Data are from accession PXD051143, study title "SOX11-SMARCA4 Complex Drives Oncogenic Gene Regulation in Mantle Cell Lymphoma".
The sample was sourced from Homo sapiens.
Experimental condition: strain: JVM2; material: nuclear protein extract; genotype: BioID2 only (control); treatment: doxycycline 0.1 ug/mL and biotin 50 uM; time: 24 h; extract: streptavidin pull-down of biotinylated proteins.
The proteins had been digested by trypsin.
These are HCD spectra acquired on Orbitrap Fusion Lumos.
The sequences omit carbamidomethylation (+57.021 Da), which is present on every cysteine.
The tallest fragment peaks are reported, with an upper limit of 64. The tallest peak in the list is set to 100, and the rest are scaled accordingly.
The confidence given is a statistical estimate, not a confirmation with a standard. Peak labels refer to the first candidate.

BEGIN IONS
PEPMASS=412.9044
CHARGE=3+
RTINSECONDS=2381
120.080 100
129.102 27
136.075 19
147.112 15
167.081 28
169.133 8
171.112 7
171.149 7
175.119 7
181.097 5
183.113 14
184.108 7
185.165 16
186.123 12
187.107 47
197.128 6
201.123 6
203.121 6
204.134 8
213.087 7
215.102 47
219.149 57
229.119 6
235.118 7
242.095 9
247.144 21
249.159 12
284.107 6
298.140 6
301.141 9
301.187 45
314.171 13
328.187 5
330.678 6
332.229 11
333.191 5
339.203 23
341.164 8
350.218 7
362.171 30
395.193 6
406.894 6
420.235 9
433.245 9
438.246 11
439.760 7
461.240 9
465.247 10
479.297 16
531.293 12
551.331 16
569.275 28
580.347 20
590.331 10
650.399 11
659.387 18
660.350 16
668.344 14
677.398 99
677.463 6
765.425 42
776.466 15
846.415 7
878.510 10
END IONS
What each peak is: {"y1": 147.112, "y3": 332.229, "y4": 479.297, "y5": 580.347, "y6": 677.398, "y6^2": 339.203, "y7": 776.466, "b2": 247.144, "b3": 362.171, "b4": 461.240, "y1-18": 129.102, "y6-18": 659.387, "a2": 219.149, "a4": 433.245, "int VP-28": 169.133, "int GK": 186.123, "int VN[Deamidated]-28": 187.107, "int VP": 197.128, "int VN[Deamidated]": 215.102, "int VN[Deamidated]V": 314.171, "int FGK": 333.191, "int PTFGK": 531.293, "imm(F)": 120.080}
Sequence: FVN[Deamidated]VVPTFGKK
Probability correct: 0.98
Other possibilities: none in contention
Modified residues: deamidation on N3
Elemental formula: C60H93N13O15
Precursor error: -0.0 ppm
Bond coverage: 8 of 10
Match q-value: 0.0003
Source protein: Ubiquitin-like FUBI-ribosomal protein eS30 fusion protein (FAU, P62861)
Residues: 116-126
Residues the ladder does not order: F1-V2, G9-K10